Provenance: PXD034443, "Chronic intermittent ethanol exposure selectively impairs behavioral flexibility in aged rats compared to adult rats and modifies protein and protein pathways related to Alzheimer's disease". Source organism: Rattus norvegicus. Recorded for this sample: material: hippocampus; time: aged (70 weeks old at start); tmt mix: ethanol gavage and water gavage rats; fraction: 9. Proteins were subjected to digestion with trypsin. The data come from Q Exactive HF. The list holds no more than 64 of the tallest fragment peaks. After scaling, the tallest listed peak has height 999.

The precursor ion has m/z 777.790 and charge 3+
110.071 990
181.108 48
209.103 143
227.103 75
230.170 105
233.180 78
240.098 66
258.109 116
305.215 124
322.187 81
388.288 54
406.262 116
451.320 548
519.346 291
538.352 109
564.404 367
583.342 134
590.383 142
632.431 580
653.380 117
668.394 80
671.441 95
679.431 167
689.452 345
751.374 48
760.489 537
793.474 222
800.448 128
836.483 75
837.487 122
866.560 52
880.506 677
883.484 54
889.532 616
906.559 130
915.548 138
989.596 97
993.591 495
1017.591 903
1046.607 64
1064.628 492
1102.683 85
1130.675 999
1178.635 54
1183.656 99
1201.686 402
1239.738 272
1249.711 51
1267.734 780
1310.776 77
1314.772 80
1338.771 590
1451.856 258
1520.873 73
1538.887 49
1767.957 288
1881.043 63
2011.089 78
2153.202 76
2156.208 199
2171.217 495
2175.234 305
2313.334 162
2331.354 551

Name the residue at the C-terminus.
K, that is, lysine.

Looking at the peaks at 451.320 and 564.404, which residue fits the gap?
Spacing 113.084 -> leucine or isoleucine (L/I), residue mass 113.084.

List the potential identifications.
1) (tmtpro)-TLLQEQLHALSNDIK(tmtpro) (0.99)

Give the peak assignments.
{"b7": 1130.675, "imm H": 110.071, "b6": 1017.591, "b8": 1267.734, "y5": 880.506, "b5": 889.532, "b9": 1338.771, "b3": 632.431, "p": 2331.354, "y1": 451.320, "b4": 760.489, "y6": 993.591, "y7": 1064.628, "y8": 1201.686, "y2": 564.404, "b2": 519.346, "b13": 1767.957, "a8": 1239.738, "b10": 1451.856, "y4": 793.474, "y3": 679.431, "int HA": 209.103, "whole tag": 305.215, "b1": 406.262, "int QE": 258.109, "a6": 989.596, "a7": 1102.683, "int LHA": 322.187, "y9": 1314.772, "a9": 1310.776, "b11-H2O": 1520.873, "int QE-H2O": 240.098, "b14": 1881.043, "b11": 1538.887, "int HA-CO": 181.108}

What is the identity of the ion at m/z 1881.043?
That's b14 at m/z 1881.043, in other words the first 14 residues (TLLQEQLHALSNDI), charge 1+.

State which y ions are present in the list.
y1, y2, y3, y4, y5, y6, y7, y8 and y9.

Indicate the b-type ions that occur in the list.
b1, b2, b3, b4, b5, b6, b7, b8, b9, b10, b11, b13 and b14.